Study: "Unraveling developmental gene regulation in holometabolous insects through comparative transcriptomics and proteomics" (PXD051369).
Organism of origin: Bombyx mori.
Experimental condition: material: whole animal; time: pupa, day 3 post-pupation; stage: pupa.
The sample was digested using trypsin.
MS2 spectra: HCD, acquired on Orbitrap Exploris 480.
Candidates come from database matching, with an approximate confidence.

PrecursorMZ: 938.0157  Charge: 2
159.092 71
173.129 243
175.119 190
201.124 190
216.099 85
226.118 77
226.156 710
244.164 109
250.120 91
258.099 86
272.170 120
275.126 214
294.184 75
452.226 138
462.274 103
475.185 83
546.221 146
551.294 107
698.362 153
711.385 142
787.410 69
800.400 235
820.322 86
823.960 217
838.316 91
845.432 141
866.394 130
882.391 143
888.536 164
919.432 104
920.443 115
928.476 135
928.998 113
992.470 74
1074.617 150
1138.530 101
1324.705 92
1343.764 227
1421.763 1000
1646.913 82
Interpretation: EVPKPSYWGGYLLIPR
Conf.: 0.90
Modifications: none
Molecular formula: C91H135N21O22
Theoretical neutral mass: 1874.0091 Da
Mass error: +4.2 ppm
Observed mass: 1874.017 Da
Residues whose order the peaks leave open: E1-V2, P3-K4, S6-Y7, G9-I14
Fragment assignments:
159.092 71 [Imm-W]
173.129 243 [unknown]
175.119 190 [y1]
201.124 190 [a2]
216.099 85 [unknown]
226.118 77 [unknown]
226.156 710 [unknown]
244.164 109 [unknown]
250.120 91 [unknown]
258.099 86 [unknown]
272.170 120 [y2]
275.126 214 [unknown]
294.184 75 [unknown]
452.226 138 [unknown]
462.274 103 [unknown]
475.185 83 [unknown]
546.221 146 [unknown]
551.294 107 [unknown]
698.362 153 [unknown]
711.385 142 [y12 2+]
787.410 69 [unknown]
800.400 235 [unknown]
820.322 86 [unknown]
823.960 217 [y14 2+]
838.316 91 [unknown]
845.432 141 [unknown]
866.394 130 [unknown]
882.391 143 [unknown]
888.536 164 [y8]
919.432 104 [unknown]
920.443 115 [unknown]
928.476 135 [unknown]
928.998 113 [unknown]
992.470 74 [unknown]
1074.617 150 [y9]
1138.530 101 [unknown]
1324.705 92 [y11]
1343.764 227 [unknown]
1421.763 1000 [y12]
1646.913 82 [y14]